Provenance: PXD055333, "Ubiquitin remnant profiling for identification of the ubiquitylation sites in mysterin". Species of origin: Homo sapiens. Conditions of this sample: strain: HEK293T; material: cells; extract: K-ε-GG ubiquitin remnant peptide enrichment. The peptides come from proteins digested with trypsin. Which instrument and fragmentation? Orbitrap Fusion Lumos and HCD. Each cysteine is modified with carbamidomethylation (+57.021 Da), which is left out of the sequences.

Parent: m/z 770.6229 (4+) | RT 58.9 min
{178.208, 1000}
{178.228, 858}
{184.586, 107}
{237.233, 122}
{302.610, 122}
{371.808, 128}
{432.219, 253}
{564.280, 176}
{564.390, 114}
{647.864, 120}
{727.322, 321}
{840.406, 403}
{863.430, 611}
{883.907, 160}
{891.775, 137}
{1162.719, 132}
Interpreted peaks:
| m/z | ion |
|---|---|
| 564.280 | y5 |
| 863.430 | y8 +PTT |
| 432.219 | y8²⁺ |
| 727.322 | b6 |
| 840.406 | b7 +I |
| 883.907 | y16-H2O²⁺ |
Top hit: THTCQVIIENVSK(gg)STSTSEPTTGCSLK, 60%